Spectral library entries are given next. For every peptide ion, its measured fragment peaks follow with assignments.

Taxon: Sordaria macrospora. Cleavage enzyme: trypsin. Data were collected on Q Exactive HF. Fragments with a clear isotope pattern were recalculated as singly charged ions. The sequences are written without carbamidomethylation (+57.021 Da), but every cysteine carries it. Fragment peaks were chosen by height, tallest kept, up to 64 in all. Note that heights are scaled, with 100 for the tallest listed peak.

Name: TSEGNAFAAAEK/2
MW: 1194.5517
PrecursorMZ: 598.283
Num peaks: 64
84.045 11 immonium E-H2O
84.082 26 immonium K-NH3
86.097 44
101.072 10
102.056 21 immonium E
116.071 9
120.081 12 immonium F
129.103 25 y1-H2O
130.087 11 y1-NH3
136.076 100
143.082 22
147.113 19 y1
161.092 49 a2
171.077 31 b2-H2O
173.129 9
175.120 21
187.072 9
189.087 42 b2
199.072 8
202.087 9
215.139 8
217.083 13
228.134 16
232.141 10
256.093 9 internal SEG-H2O
258.145 10 y2-H2O
265.119 91
274.103 12 internal SEG
276.155 9 y2
283.104 11
293.113 72
300.119 19 b3-H2O
303.177 12
347.194 19 y3
404.227 25
418.230 23 y4
489.267 33 y5
505.776 8
508.722 10
509.216 8
533.269 36
636.338 39 y6
639.280 17
644.294 12
661.328 52
707.373 24 y7
774.413 42
808.343 13
821.415 15 y8
843.306 29
878.437 46 y9
902.318 9
903.456 67
989.456 8
1003.369 23
1007.485 16 y10
1008.475 13
1032.487 8
1067.379 10
1069.421 13
1087.437 24
1113.449 39
1131.462 39
1194.674 39
ID confidence: 99%

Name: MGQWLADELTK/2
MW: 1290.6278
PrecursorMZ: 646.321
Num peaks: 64
101.072 71 immonium Q
102.056 14 immonium E
104.053 49 immonium M
110.072 26
120.081 36
129.103 29 y1-H2O
130.087 21 y1-NH3
136.076 67
141.066 6
147.113 35 y1
159.092 24 immonium W
161.076 6 a2
169.061 9
175.107 6
175.122 13
183.150 6
186.088 16 internal GQ
187.072 10 internal AD
189.070 19 b2
199.181 14
201.124 7
206.096 20
215.139 9 internal LT
217.107 8
227.175 7
229.119 7
230.150 8 y2-H2O
245.078 9 internal DE
248.161 31 y2
258.146 8
272.176 10 internal WL-CO
283.145 32
287.151 7
289.133 12 a3
300.172 9 internal WL
316.113 11 internal ADE
317.128 71 b3
355.140 7
358.162 11 internal DEL
361.245 19 y3
372.169 11 internal GQW
385.190 6
411.199 9
429.198 18 internal LADE
475.213 10 a4
490.288 30 y4
492.294 10
503.206 17 b4
530.249 6
571.273 8
593.345 14
605.315 35 y5
608.290 7
616.290 6 b5
676.352 100 y6
700.354 6
789.437 82 y7
803.484 10
830.381 5
860.502 9
975.517 86 y8
1085.564 39 y9-H2O
1160.596 20 y10
1912.977 6
ID confidence: 99%

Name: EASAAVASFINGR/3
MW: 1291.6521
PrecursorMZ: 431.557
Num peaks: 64
102.056 16 a1
120.081 100 immonium F
129.103 30
130.065 9
130.087 12
131.081 8
132.081 51
136.076 16
143.118 15
147.113 26
155.082 16
157.134 9
158.093 8 y1-NH3
159.077 16
159.093 11
171.114 12
171.149 8
175.119 35 y1
183.077 14 b2-H2O
187.087 39
199.181 20
200.140 10
201.088 8 b2
201.123 13
207.113 24
215.140 9
216.114 70
227.176 10
230.114 14 internal ASA
232.141 20 y2
233.165 15
243.133 8
244.108 55
260.197 58
270.109 10 b3-H2O
272.127 9
273.065 16
284.125 12
323.136 12
329.152 11
341.146 36 b4-H2O
346.183 74 y3
358.161 50
359.028 15
361.026 63
361.198 8
375.227 26
412.183 39 b5-H2O
442.246 12 y4-NH3
446.273 33
459.268 87 y4
462.244 9
498.257 9
504.269 14
505.269 16
511.251 14 b6-H2O
560.358 8
606.338 39 y5
617.351 35
618.354 76
663.421 8
693.369 44 y6
746.397 11 y7-H2O
764.406 24 y7
ID confidence: 99%

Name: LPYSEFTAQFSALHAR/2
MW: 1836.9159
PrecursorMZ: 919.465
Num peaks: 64
136.076 29 immonium Y
175.119 15 y1
183.150 27 a2
211.144 38 b2
233.129 27 internal PY-CO
246.156 15 y2
251.103 7 internal YS
261.124 26 internal PY
279.099 7
294.181 8
330.144 9 internal PYS-H2O
348.156 19 internal PYS
356.198 6 b3-H2O
362.134 5
364.149 6 internal SEF
374.208 13 b3
378.166 16 internal EFT
383.216 31 y3
443.234 5 b4-H2O
449.205 5 internal EFTA
459.187 14
461.249 8
477.199 24 internal PYSE
479.215 8
496.301 17 y4
518.227 18
562.290 8 a5
567.340 13 y5
572.272 17 b5-H2O
590.284 15 b5
596.274 7
606.260 4
624.267 12 internal PYSEF
654.371 38 y6
707.303 9
709.357 13 a6
725.320 5 internal PYSEFT
737.354 7 b6
778.345 5
796.354 4
801.439 56 y7
820.393 5 b7-H2O
912.468 5 y8-NH3
924.412 6
929.496 56 y8
965.519 6
983.511 5 y9-NH3
1000.534 78 y9
1037.516 4
1084.556 6 y10-NH3
1101.582 100 y10
1137.598 8
1230.623 8
1248.649 87 y11
1359.677 6 y12-H2O
1377.694 37 y12
1446.708 8 y13-H2O
1464.724 83 y13
1609.790 4 y14-H2O
1627.791 43 y14
1706.828 22 y15-H2O
1724.843 62 y15
1819.913 27
1837.923 75 precursor
ID confidence: 99%